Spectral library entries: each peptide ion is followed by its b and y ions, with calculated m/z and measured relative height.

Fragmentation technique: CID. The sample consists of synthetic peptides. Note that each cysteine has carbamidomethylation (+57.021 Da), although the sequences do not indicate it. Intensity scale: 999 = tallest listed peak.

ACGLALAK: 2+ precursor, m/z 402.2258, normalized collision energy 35
147.113	20	y1
218.150	50	y2
232.075	270	b2
289.096	30	b3
331.234	30	y3
366.707	230	y7^2
515.355	50	y5
572.377	999	y6
586.302	30	b6
657.339	20	b7
732.407	20	y7

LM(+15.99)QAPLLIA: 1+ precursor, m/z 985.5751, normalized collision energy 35
460.222	90	b4
526.360	330	y5
557.275	30	b5
597.397	60	y6
670.359	140	b6
725.456	40	y7
783.443	609	b7
872.491	40	y8
896.527	999	b8

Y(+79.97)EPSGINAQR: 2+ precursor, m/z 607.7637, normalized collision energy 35
303.178	20	y2
329.685	10	y6^2
373.080	210	b2
374.215	40	y3
421.728	999	y8^2
488.258	170	y4
557.164	30	b4
601.342	20	y5
658.363	90	y6
727.270	130	b6
745.395	40	y7
841.313	20	b7
842.448	490	y8
912.350	20	b8
1040.408	20	b9

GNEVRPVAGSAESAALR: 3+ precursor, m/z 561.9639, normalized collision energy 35
172.072	27	b2
175.119	81	y1
215.642	13	y4^2
259.158	27	y5^2
278.646	13	b5^2
288.203	135	y2
301.114	81	b3
323.680	27	y6^2
327.172	40	b6^2
359.240	391	y3
376.706	81	b7^2
400.183	54	b4
402.714	95	y8^2
412.225	162	b8^2
430.277	446	y4
431.225	162	y9^2
440.735	95	b9^2
466.743	216	y10^2
484.251	283	b10^2
516.278	81	y11^2
517.309	999	y5
519.770	932	b11^2
556.284	81	b5
584.291	972	b12^2
627.807	446	b13^2
642.855	243	y13^2
646.352	770	y6
653.337	13	b6
663.326	351	b14^2
692.389	310	y14^2
698.844	283	b15^2
717.389	203	y7
752.405	108	b7
755.386	230	b16^2
756.910	432	y15^2
804.421	54	y8
813.932	27	y16^2
823.442	149	b8
861.442	95	y9
880.464	122	b9
932.480	67	y10
967.496	81	b10
1038.533	67	b11

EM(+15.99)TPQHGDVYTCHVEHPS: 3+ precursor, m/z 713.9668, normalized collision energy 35
203.103	75	y2
235.106	15	y4^2
277.085	30	b2
340.162	45	y3
353.169	45	y6^2
378.133	30	b3
433.185	45	y7^2
469.204	75	y4
475.186	15	b4
483.709	119	y8^2
506.214	15	b9^2
565.240	119	y9^2
568.273	119	y5
603.244	30	b5
614.774	418	y10^2
638.269	30	b11^2
672.288	60	y11^2
700.799	119	y12^2
705.331	119	y6
740.303	45	b6
769.328	209	y13^2
786.814	75	b13^2
797.325	15	b7
833.357	30	y14^2
836.348	104	b14^2
865.362	119	y7
881.884	611	y15^2
900.869	119	b15^2
912.352	149	b8
932.408	298	y16^2
966.410	134	y8
969.399	999	b16^2
1011.420	45	b9
1129.473	45	y9
1174.483	15	b10

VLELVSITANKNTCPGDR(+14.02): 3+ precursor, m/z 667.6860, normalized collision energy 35
213.160	80	b2
229.622	20	y4^2
309.637	20	y5^2
342.202	110	b3
360.161	30	y6^2
361.183	20	y3
417.182	10	y7^2
455.286	170	b4
458.236	519	y4
481.230	40	y8^2
538.251	160	y9^2
554.355	340	b5
573.770	270	y10^2
584.850	80	b11^2
618.266	220	y5
624.294	390	y11^2
641.387	190	b6
680.836	260	y12^2
692.396	300	b13^2
719.314	80	y6
724.352	939	y13^2
754.471	110	b7
772.411	210	b14^2
773.886	440	y14^2
820.937	10	b15^2
830.428	210	y15^2
833.357	70	y7
849.448	10	b16^2
855.519	70	b8
894.949	999	y16^2
906.962	10	b17^2
926.556	40	b9
951.491	50	y17^2
1040.599	20	b10
1168.694	30	b11
1282.737	30	b12
1383.784	20	b13
1543.815	10	b14

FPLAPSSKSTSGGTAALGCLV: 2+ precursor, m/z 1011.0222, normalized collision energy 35
358.213	128	b3
391.201	86	y3
429.250	371	b4
448.222	71	y4
526.302	43	b5
552.290	29	b11^2
561.307	271	y5
613.334	128	b6
632.344	243	y6
661.343	43	y14^2
700.366	43	b7
703.381	100	y7
704.859	86	y15^2
730.873	57	b16^2
748.375	43	y16^2
787.415	257	b17^2
796.901	357	y17^2
815.925	143	b18^2
828.461	300	b8
832.420	485	y18^2
861.450	43	y9
888.962	114	y19^2
895.941	271	b19^2
915.493	228	b9
918.471	128	y10
937.488	214	y20^2
952.483	814	b20^2
1103.573	314	b11
1106.551	71	y12
1160.595	29	b12
1193.583	86	y13
1217.616	157	b13
1318.664	200	b14
1321.678	43	y14
1389.701	457	b15
1408.710	71	y15
1460.738	485	b16
1495.742	71	y16
1573.822	557	b17
1592.795	999	y17
1630.844	143	b18
1663.832	185	y18
1776.916	43	y19

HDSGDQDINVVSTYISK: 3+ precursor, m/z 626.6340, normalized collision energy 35
234.145	30	y2
347.229	30	y3
378.133	20	b7^2
399.224	20	y7^2
434.675	120	b8^2
448.758	30	y8^2
491.697	90	b9^2
505.779	60	y9^2
510.292	70	y4
512.174	10	b5
541.231	999	b10^2
562.322	20	y10^2
590.765	330	b11^2
611.340	80	y5
619.835	50	y11^2
634.281	10	b12^2
640.232	20	b6
684.805	10	b13^2
698.372	290	y6
755.259	160	b7
766.337	40	b14^2
797.440	569	y7
822.879	250	b15^2
866.395	90	b16^2
868.343	110	b8
896.509	60	y8
982.386	110	b9
1010.552	160	y9
1081.454	40	b10